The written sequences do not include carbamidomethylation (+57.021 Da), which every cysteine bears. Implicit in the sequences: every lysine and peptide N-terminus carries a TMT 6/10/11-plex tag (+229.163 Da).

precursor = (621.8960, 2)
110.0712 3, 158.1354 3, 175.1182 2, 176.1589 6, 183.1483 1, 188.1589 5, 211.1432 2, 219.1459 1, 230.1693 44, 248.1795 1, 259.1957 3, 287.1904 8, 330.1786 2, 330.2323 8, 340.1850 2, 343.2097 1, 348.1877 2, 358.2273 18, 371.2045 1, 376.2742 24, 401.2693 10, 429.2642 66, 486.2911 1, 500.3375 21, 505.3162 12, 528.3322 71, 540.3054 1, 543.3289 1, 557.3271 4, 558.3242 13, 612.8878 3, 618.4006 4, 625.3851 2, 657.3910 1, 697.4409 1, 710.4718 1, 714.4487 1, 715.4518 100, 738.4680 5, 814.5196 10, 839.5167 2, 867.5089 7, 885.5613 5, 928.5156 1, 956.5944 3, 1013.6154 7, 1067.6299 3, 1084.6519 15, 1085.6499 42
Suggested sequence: GAAVPLEK
Confidence: 0.99
Theoretical neutral mass: 1241.7749 Da; Precursor error: +2.0 ppm; Cleavages seen: 7 of 7
Explained peaks: 376.2742 = y1 | 505.3162 = y2 | 618.4006 = y3 | 715.4518 = y4 | 814.5196 = y5 | 885.5613 = y6 | 956.5944 = y7 | 287.1904 = b1 | 358.2273 = b2 | 429.2642 = b3 | 528.3322 = b4 | 625.3851 = b5 | 738.4680 = b6 | 867.5089 = b7 | 697.4409 = y4-H2O | 259.1957 = a1 | 330.2323 = a2 | 401.2693 = a3 | 500.3375 = a4 | 710.4718 = a6 | 839.5167 = a7 | 612.8878 = prec-H2O 2+ | 183.1483 = int. PL-CO | 211.1432 = int. PL | 340.1850 = int. PLE | 230.1693 = tag ion

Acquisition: Sample: Nematostella vectensis. The sample: material: decellularized mesoglea (extracellular matrix). The protein sample was treated with trypsin for digestion. Run on Q Exactive.